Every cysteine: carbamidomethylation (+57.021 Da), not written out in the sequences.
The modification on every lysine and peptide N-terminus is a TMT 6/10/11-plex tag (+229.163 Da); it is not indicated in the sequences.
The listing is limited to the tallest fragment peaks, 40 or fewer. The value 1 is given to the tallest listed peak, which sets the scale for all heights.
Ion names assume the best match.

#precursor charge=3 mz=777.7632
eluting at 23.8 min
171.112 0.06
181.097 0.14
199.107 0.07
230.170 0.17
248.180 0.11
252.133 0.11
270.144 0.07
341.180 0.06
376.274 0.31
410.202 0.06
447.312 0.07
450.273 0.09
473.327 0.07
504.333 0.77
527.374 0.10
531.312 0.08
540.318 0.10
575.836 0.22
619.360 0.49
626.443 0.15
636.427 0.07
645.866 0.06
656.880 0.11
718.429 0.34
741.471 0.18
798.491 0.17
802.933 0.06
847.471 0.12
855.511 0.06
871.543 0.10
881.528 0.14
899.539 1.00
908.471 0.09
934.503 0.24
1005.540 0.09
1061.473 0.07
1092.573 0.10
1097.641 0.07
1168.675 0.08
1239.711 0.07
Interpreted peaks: 376.274 y1 +K | 447.312 y2 +A | 504.333 y3 +G | 619.360 y4 +N(deam) | 718.429 y5 +V | 847.471 y6 +E | 934.503 y7 +S | 1005.540 y8 +A | 1092.573 y9 +S | 527.374 b3 +LLA | 626.443 b4 +V | 741.471 b5 +D | 798.491 b6 +G | 899.539 b7 +T | 1097.641 b9 +PT | 1168.675 b10 +A | 1239.711 b11 +A | 881.528 b7-H2O | 871.543 a7 | 171.112 int. AV | 181.097 int. TP-H2O | 199.107 int. TP | 252.133 int. PTA-H2O | 270.144 int. PTA | 341.180 int. PTAA | 230.170 tag ion
Hits: {"LLAVDGTPTAASASEVN(deam)GAK": "99%"}
Modifications: deamidation on N17
Molecular formula: C95[13C]8H173N23[15N]2O35
Calculated mass: 2330.2735 Da
Error: -2.5 ppm
Bonds covered: 16 of 19
Protein: PWWP domain-containing protein (CTHT_0009460, G0S0B8)
Residues: 463-482
Organism: Chaetomium thermophilum
Measured neutral mass: 2330.268 Da
Residues the ladder does not order: L1-A3, P8-T9

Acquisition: Origin (species): Thermochaetoides thermophila. Recorded for this sample: strain: CGMCC 3.17990; material: mycelium; medium: CCM medium; time: 3 days growth; temperature: 30, 50 and 55 °C mixed in one TMT set; fraction: 12. The peptides result from digestion with trypsin. Mass spectrometer: Q Exactive Plus. Fragmentation method: HCD.